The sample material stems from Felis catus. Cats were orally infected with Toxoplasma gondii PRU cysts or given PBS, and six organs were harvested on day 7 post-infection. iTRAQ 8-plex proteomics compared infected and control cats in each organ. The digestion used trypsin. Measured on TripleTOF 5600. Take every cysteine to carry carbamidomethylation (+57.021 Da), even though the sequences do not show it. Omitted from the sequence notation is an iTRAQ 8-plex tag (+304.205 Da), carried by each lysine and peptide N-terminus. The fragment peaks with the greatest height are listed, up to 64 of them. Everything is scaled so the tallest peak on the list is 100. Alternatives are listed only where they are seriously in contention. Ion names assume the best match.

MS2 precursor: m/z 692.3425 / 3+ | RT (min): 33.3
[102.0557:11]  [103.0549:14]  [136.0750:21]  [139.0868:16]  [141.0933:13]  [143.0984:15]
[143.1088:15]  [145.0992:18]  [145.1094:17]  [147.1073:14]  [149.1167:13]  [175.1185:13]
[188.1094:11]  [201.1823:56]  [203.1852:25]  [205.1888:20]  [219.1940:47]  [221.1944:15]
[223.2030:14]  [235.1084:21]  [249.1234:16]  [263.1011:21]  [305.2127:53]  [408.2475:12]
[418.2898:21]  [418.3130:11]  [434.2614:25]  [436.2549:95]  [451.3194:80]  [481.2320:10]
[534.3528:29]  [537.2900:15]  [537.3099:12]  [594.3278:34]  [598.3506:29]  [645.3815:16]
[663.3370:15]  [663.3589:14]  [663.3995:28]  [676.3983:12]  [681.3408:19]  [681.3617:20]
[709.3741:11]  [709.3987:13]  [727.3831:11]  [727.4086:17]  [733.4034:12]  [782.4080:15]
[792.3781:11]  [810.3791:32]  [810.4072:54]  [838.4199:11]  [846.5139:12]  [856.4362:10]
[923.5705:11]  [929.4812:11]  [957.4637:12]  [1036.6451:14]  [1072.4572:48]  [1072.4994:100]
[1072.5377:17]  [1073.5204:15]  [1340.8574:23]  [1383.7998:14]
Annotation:
451.3194 → y1
598.3506 → y2
727.4086 → y3
856.4362 → y4
436.2549 → b1
537.3099 → b2
594.3278 → b3
681.3617 → b4
810.4072 → b5
957.4637 → b6
1072.4994 → b7
663.3995 → y3-CH4SO
709.3741 → y3-H2O
838.4199 → y4-H2O
663.3370 → b4-H2O
792.3781 → b5-H2O
782.4080 → a5
929.4812 → a6
102.0557 → E immonium
305.2127 → cleaved tag
Peptide matches: {"MTGSEFDFEEM(ox)K": 0.90}
Formula: C76[13C]14H139N19[15N]2O30S2
Intensity explained: 43%
Bonds covered: 11 of 11
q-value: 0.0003
Source protein: Rab GDP dissociation inhibitor (GDI2, A0ABI7Y7N5)
Taxon: Felis catus
Order not fixed by the main ion series: none